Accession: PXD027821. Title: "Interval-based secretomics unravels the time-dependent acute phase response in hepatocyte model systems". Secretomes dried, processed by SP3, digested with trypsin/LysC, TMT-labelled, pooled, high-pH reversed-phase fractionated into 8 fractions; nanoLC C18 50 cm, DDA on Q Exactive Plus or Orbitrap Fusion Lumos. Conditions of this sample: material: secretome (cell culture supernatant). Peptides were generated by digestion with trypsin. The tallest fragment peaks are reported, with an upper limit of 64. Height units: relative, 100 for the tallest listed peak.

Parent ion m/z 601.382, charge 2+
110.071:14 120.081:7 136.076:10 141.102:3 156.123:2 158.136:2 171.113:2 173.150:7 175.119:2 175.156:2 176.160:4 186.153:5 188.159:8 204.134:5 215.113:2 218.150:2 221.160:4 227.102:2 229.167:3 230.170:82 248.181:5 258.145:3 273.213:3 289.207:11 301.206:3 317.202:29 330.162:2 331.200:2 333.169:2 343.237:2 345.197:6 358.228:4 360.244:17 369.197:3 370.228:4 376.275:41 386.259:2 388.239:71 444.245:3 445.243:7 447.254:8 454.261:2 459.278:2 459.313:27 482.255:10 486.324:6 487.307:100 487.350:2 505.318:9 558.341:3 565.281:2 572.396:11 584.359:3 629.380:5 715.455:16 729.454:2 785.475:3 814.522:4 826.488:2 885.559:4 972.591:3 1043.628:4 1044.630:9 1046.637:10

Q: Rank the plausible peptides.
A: [TMT6plex]-SAVIPEK[TMT6plex] (90%)

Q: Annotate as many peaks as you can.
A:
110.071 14 none
120.081 7 none
136.076 10 none
141.102 3 none
156.123 2 none
158.136 2 none
171.113 2 int AV
173.150 7 none
175.119 2 none
175.156 2 none
176.160 4 none
186.153 5 none
188.159 8 none
204.134 5 none
215.113 2 none
218.150 2 none
221.160 4 none
227.102 2 int PE
229.167 3 none
230.170 82 whole tag
248.181 5 none
258.145 3 none
273.213 3 none
289.207 11 a1
301.206 3 none
317.202 29 b1
330.162 2 none
331.200 2 none
333.169 2 none
343.237 2 none
345.197 6 none
358.228 4 y4++
360.244 17 a2
369.197 3 none
370.228 4 b2-H2O
376.275 41 y1
386.259 2 none
388.239 71 b2
444.245 3 none
445.243 7 none
447.254 8 none
454.261 2 none
459.278 2 none
459.313 27 a3
482.255 10 none
486.324 6 none
487.307 100 b3
487.350 2 none
505.318 9 y2
558.341 3 none
565.281 2 none
572.396 11 none
584.359 3 y3-H2O
629.380 5 none
715.455 16 y4
729.454 2 none
785.475 3 none
814.522 4 y5
826.488 2 b6
885.559 4 y6
972.591 3 none
1043.628 4 none
1044.630 9 none
1046.637 10 none

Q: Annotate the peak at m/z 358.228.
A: The ion y4++ accounts for m/z 358.228: the last 4 residues (IPEK), charge 2+.

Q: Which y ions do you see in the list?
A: y1, y2, y4, y5 and y6.